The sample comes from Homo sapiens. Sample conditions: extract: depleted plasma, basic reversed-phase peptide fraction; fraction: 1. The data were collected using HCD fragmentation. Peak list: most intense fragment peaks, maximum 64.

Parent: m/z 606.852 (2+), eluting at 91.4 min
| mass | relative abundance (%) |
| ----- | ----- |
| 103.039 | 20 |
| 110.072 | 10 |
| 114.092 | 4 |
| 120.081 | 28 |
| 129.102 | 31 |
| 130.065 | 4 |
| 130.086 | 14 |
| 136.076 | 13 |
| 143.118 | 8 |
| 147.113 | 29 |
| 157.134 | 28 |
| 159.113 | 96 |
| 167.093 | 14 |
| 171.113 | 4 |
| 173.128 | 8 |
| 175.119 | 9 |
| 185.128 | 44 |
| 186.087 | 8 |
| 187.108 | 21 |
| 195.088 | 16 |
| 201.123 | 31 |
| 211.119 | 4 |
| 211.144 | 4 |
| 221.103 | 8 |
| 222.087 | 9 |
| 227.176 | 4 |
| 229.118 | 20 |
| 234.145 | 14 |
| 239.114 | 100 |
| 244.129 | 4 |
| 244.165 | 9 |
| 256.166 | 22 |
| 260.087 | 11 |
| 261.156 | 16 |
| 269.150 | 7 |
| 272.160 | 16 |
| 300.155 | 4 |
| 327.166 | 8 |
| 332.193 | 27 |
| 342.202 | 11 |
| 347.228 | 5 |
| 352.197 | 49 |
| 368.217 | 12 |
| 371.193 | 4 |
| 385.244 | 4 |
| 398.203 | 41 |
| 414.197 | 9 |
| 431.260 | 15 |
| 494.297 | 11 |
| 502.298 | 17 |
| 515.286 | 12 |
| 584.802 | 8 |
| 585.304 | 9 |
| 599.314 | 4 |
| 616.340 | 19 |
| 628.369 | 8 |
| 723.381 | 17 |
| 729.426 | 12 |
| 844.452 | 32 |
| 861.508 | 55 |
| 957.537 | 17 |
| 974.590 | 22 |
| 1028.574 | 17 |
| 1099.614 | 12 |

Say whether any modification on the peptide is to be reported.
The answer is no.

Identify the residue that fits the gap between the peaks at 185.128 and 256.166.
Gap: 71.038 | Match: alanine (A) | Residue mass: 71.037

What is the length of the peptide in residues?
Residues: 12.

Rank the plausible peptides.
1. IAALDLNAVANK (almost certain, 99%)

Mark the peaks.
129.102	y1-H2O
130.086	y1-NH3
147.113	y1
157.134	a2
185.128	b2
244.129	y2-NH3
256.166	b3
261.156	y2
300.155	int(ALD)
332.193	y3
342.202	int(LDL)
371.193	int(AALD)
414.197	int(DLNA)
431.260	y4
502.298	y5
599.314	y6-NH3
616.340	y6
729.426	y7
844.452	y8
957.537	y9
1028.574	y10
1099.614	y11

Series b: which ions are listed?
b2 and b3.

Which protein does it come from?
Apolipoprotein B-100 (APOB, P04114), residues 3835 to 3846.

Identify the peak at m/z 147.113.
At m/z 147.113 the ion is y1, which denotes the last residue (K), charge 1+.

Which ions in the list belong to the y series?
y1, y2, y3, y4, y5, y6, y7, y8, y9, y10 and y11.